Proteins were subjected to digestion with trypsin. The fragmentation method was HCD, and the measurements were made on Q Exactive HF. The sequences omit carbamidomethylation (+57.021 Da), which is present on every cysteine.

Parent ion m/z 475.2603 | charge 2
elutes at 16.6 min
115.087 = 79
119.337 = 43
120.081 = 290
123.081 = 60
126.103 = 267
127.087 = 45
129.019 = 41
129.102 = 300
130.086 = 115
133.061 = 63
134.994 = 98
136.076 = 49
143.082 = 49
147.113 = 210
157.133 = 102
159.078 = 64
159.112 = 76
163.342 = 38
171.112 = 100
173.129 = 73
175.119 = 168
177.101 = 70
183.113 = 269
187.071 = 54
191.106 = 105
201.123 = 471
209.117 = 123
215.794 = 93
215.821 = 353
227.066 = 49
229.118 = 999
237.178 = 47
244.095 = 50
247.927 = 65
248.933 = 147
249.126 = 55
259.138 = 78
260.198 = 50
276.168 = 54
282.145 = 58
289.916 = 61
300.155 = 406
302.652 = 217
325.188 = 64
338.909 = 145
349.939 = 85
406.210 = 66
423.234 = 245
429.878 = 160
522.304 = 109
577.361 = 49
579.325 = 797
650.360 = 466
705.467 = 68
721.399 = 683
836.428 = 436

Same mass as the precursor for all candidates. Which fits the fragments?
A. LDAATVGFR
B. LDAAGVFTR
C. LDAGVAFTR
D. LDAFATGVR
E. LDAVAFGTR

Answer: B
The b and y ion matches total 7 for A, 10 for B, 8 for C, 6 for D and 7 for E.

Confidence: very strong, 99%
Annotation: b2 (229.118), y5 (579.325), y7 (721.399), a2 (201.123), y6 (650.360), y8 (836.428), b3 (300.155), immonium F (120.081), y3 (423.234), y1 (175.119), y4 (522.304), AA-CO internal (115.087), y2-NH3 (259.138), y3-NH3 (406.210), DA-CO internal (159.078), b3-H2O (282.145), FT internal (249.126), y2 (276.168), DA internal (187.071), AA internal (143.082)